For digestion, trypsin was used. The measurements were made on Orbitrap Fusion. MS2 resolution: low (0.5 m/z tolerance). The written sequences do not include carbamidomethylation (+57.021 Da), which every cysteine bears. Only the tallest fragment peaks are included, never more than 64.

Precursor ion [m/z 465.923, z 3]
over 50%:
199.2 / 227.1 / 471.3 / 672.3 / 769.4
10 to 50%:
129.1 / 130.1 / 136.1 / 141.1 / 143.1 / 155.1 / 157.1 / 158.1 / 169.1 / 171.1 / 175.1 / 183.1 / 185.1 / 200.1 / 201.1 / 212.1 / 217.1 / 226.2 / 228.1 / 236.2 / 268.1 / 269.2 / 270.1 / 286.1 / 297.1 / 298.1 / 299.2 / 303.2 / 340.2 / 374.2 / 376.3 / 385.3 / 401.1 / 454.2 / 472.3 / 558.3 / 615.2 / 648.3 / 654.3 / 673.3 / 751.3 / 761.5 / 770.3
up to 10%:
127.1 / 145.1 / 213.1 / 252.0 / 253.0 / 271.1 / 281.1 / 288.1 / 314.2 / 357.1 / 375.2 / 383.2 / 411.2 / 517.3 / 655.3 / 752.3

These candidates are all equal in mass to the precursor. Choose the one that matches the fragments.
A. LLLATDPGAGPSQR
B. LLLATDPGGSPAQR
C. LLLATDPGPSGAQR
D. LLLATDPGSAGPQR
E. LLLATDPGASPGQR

B, sequence LLLATDPGGSPAQR. The number of matched b and y ions is 9 for A, 13 for B, 10 for C, 10 for D and 9 for E.

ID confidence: 0.99
Peak assignments: y1 = 175.1, y2 = 303.2, y3 = 374.2, y4 = 471.3, y4++ = 236.2, y5 = 558.3, y6 = 615.2, y7 = 672.3, y8 = 769.4, y8++ = 385.3, b2 = 227.1, b3 = 340.2, b6++ = 314.2, y1-H2O = 157.1, y2-NH3 = 286.1, y3-NH3 = 357.1, a2 = 199.2, y4-NH3 or b10-H2O++ = 454.2, y3 M+1 = 375.2, y4 M+1 = 472.3, y7 M+1 = 673.3, y8 M+1 = 770.3